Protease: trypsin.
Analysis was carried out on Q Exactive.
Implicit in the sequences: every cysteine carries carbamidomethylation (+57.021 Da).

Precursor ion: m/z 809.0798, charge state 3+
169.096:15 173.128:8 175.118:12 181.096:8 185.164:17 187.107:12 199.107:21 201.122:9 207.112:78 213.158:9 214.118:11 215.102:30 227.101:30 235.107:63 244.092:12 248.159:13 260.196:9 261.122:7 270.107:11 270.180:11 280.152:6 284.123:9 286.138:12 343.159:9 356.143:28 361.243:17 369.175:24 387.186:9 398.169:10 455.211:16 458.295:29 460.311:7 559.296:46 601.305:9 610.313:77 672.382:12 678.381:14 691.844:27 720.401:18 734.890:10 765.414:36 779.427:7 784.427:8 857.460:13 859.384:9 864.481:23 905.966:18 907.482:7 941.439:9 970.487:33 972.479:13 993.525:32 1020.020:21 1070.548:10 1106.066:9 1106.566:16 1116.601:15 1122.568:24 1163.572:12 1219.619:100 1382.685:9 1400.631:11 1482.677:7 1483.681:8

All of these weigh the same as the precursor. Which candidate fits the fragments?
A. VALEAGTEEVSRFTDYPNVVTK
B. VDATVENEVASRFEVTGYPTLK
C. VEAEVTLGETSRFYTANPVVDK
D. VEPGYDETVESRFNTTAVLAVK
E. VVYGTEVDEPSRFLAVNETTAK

The answer is B.

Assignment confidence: very strong, 99%
Annotated peaks:
* 187.11 = a2
* 215.10 = b2
* 260.20 = y2
* 286.14 = b3
* 343.16 = int. VEN
* 361.24 = y3
* 369.18 = b4-H2O
* 387.19 = b4
* 458.30 = y4
* 678.38 = y6
* 734.89 = y13²⁺
* 779.43 = y7
* 784.43 = y14²⁺
* 905.97 = y16²⁺
* 970.49 = y17²⁺
* 1020.02 = y18²⁺
* 1070.55 = y19²⁺
* 1106.07 = y20²⁺
* 1106.57 = y20²⁺ isotope
* 1163.57 = y21²⁺